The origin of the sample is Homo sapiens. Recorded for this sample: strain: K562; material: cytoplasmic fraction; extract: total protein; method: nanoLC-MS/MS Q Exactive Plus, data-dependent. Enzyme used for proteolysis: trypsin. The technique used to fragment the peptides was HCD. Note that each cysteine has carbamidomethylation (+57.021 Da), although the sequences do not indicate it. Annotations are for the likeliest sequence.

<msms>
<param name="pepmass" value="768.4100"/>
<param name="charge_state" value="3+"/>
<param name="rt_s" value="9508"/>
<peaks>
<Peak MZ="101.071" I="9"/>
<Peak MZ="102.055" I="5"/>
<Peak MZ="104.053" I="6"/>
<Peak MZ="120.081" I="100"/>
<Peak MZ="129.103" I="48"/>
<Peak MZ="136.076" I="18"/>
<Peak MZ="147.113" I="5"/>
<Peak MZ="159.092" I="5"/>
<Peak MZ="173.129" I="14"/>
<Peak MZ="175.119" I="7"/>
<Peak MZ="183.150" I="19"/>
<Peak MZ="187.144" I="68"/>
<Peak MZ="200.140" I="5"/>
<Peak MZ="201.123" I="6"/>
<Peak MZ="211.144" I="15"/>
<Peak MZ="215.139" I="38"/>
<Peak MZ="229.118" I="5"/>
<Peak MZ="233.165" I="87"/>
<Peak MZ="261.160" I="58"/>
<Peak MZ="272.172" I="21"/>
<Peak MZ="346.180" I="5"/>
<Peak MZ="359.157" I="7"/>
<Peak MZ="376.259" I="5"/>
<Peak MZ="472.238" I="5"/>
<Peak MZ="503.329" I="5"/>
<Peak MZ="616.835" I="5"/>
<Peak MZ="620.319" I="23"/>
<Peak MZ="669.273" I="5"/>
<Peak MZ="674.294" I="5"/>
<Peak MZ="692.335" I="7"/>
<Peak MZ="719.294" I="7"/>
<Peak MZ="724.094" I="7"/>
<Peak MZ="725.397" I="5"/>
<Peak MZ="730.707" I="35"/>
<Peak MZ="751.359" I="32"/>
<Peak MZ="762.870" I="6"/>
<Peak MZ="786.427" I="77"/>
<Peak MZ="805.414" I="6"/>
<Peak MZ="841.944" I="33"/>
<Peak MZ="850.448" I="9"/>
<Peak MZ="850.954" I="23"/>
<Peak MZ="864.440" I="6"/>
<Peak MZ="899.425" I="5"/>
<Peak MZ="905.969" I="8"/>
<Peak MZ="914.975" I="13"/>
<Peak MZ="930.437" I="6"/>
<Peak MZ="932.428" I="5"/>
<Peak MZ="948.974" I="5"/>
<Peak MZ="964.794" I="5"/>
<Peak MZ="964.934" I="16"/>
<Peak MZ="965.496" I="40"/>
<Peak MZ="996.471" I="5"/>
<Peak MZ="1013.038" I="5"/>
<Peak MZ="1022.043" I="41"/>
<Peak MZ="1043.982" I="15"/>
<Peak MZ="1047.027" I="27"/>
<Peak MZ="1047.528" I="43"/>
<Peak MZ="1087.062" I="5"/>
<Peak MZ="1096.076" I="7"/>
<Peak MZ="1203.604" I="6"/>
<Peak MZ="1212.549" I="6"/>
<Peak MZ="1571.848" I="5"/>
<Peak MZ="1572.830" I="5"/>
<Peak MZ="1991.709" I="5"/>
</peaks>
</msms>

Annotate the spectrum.
y(1) +R 175.119
y(2) +P 272.172
y(5) +YQE 692.335
y(6) +L 805.414
y(10) 2+ 616.835
y(13) +PLE 1571.848
y(13) 2+ 786.427
y(14) 2+ +Q 850.448
y(15) 2+ +E 914.975
y(16) 2+ +T 965.496
y(17) 2+ +L 1022.043
b(2) +IF 261.160
y(14)-NH3 2+ 841.944
y(15)-H2O 2+ 905.969
y(17)-H2O 2+ 1013.038
y(18)-NH3 2+ 1087.062
a(2) 233.165
int(PL-CO) 183.150
int(LT-CO) 187.144
int(PL) 211.144
int(LT) 215.139
int(TEQ) 359.157
int(LTEQ) 472.238
imm(Q) 101.071
imm(E) 102.055
imm(F) 120.081
imm(Y) 136.076

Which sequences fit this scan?
IFLTEQPLEGLEKLYQEPR - 0.90

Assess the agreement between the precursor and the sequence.
With a calculated m/z of 768.4142, the error comes to -5.5 ppm.

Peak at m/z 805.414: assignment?
The peak at m/z 805.414 is assigned to y(6), which represents the last 6 residues (LYQEPR), charge 1+.

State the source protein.
Dystrophin (DMD, P11532), residues 2871 to 2889.